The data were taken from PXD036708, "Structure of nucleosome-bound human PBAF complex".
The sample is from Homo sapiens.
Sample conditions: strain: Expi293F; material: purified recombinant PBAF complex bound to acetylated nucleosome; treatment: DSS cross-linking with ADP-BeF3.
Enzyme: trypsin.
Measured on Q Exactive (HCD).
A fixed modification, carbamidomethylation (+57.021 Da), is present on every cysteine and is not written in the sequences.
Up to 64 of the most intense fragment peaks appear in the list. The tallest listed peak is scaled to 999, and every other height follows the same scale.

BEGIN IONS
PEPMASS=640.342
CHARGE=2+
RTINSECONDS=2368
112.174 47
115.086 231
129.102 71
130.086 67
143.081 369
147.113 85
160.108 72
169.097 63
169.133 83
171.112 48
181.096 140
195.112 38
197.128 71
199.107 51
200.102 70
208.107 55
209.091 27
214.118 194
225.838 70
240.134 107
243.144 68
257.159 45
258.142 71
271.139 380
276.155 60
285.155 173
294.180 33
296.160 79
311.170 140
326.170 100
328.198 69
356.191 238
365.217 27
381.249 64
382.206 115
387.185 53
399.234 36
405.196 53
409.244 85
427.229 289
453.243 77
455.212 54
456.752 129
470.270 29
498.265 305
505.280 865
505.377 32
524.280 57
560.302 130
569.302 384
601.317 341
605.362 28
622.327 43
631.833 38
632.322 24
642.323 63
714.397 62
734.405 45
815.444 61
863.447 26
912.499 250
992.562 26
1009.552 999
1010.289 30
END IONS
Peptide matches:
1. AAQPPTLPVEEK, probability 0.99
Mods: none | Chemical formula: C57H94N14O19 | Monoisotopic mass: 1278.6820 Da | Explained intensity: 68% | Source protein: SWI/SNF-related matrix-associated actin-dependent regulator of chromatin subfamily A member 4 (SMARCA4, P51532) | Protein positions: 676-687 | Organism: Homo sapiens | Neutral mass: 1278.669 Da | Cleavage: one end was not made by the enzyme
Fragment annotation:
mz,ion
147.113,y1
276.155,y2
405.196,y3
601.317,y5
714.397,y6
815.444,y7
912.499,y8
456.752,y8²⁺
1009.552,y9
505.280,y9²⁺
569.302,y10²⁺
143.081,b2
271.139,b3
129.102,y1-H2O
130.086,y1-NH3
258.142,y2-H2O
387.185,y3-H2O
560.302,y10-H2O²⁺
115.086,a2
243.144,a3
631.833,p-NH3²⁺
169.133,PV-CO internal
171.112,PT-CO internal
181.096,PT-H2O internal
195.112,PP internal
197.128,PV internal
199.107,PT internal
200.102,AQ internal
296.160,PPT internal
326.170,PVE internal
409.244,PPTL internal
455.212,PVEE internal
605.362,PPTLPV internal